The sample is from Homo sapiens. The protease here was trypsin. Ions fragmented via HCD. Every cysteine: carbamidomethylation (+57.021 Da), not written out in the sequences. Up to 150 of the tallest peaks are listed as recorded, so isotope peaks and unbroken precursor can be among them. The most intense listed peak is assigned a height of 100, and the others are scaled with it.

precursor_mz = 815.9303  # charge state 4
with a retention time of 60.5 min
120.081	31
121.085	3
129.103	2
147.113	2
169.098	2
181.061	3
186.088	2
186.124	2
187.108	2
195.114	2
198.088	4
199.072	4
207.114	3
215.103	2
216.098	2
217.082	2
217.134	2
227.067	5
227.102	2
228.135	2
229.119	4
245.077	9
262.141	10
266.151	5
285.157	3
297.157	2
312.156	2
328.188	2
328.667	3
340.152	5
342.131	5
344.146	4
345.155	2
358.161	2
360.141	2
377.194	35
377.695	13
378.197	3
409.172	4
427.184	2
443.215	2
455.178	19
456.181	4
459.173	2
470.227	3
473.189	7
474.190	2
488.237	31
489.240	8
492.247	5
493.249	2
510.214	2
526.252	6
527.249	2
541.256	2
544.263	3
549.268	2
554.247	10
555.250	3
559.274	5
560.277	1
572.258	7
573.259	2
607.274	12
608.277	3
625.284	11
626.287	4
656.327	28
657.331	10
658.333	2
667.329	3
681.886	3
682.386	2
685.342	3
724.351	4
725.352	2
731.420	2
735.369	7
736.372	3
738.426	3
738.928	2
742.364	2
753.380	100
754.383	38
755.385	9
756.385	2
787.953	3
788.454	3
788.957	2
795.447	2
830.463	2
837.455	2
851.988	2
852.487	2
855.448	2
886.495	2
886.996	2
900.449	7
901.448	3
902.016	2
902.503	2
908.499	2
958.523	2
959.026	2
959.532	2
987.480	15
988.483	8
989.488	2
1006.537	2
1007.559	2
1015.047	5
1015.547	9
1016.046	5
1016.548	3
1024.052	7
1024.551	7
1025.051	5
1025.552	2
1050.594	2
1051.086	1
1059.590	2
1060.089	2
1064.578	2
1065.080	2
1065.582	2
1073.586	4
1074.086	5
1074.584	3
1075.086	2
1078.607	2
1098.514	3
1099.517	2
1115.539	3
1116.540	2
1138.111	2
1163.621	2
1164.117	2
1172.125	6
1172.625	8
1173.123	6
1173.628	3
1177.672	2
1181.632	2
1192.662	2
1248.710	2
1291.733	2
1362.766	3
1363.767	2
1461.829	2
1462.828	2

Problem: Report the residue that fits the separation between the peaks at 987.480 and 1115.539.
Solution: Between the peaks lies a gap of 128.059, matching glutamine (Q), for which the residue mass is 128.059.

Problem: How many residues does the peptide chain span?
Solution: The peptide has 29 residues.

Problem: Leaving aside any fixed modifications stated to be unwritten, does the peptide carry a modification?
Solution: None.

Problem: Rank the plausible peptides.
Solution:
#1 EDLDVLGLTFRKDLFVANVQSFPPAPEDK (confident, 99%)

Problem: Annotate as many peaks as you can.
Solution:
120.081 → immonium F
121.085 → immonium F isotope
129.103 → y1-H2O
147.113 → y1
169.098 → int PA
186.088 → int AN
187.108 → int DV-CO
195.114 → int PP
198.088 → int QS-H2O
215.103 → int DV
216.098 → int QS
217.082 → a2
227.067 → b2-H2O
227.102 → int PE
228.135 → int VQ
229.119 → int DL
245.077 → b2
262.141 → y2
266.151 → int PPA
285.157 → int VAN
328.188 → int LDV
328.667 → y6++
340.152 → b3-H2O
342.131 → int PED
344.146 → int DLD
358.161 → b3
377.194 → y7++
377.695 → y7++ isotope
378.197 → y7++ 2nd isotope
443.215 → int DLDV
455.178 → b4-H2O
456.181 → b4-H2O isotope
470.227 → y4-H2O
473.189 → b4
474.190 → b4 isotope
488.237 → y4
489.240 → y4 isotope
492.247 → int PPAPE
493.249 → int PPAPE isotope
544.263 → a5
549.268 → y10-H2O++
554.247 → b5-H2O
555.250 → b5-H2O isotope
559.274 → y5
560.277 → y5 isotope
572.258 → b5
573.259 → b5 isotope
607.274 → int PPAPED
608.277 → int PPAPED isotope
656.327 → y6
657.331 → y6 isotope
658.333 → y6 2nd isotope
667.329 → b6-H2O
685.342 → b6
724.351 → b7-H2O
725.352 → b7-H2O isotope
735.369 → y7-H2O
736.372 → y7-H2O isotope
742.364 → b7
753.380 → y7
754.383 → y7 isotope
755.385 → y7 2nd isotope
756.385 → y7 3rd isotope
855.448 → b8
900.449 → y8
901.448 → y8 isotope
987.480 → y9
988.483 → y9 isotope
989.488 → y9 2nd isotope
1015.047 → b18-H2O++
1015.547 → b18-H2O++ isotope
1016.046 → b18-H2O++ 2nd isotope
1016.548 → b18-H2O++ 3rd isotope
1024.052 → b18++
1024.551 → b18++ isotope
1025.051 → b18++ 2nd isotope
1025.552 → b18++ 3rd isotope
1064.578 → b19-H2O++
1065.080 → b19-H2O++ isotope
1065.582 → b19-H2O++ 2nd isotope
1073.586 → b19++
1074.086 → b19++ isotope
1074.584 → b19++ 2nd isotope
1075.086 → b19++ 3rd isotope
1098.514 → y10-NH3
1099.517 → y10-NH3 isotope
1115.539 → y10
1116.540 → y10 isotope
1172.125 → b21-H2O++
1172.625 → b21-H2O++ isotope
1173.123 → b21-H2O++ 2nd isotope
1173.628 → b21-H2O++ 3rd isotope

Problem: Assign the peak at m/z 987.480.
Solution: m/z 987.480 is due to y9, that is, the last 9 residues (SFPPAPEDK), charge 1+.

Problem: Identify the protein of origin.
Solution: Beta-arrestin-1 (ARRB1, P49407), residues 66 to 94.

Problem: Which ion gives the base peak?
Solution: The peak at m/z 753.380 is the ion y7, which here means the last 7 residues (PPAPEDK), charge 1+.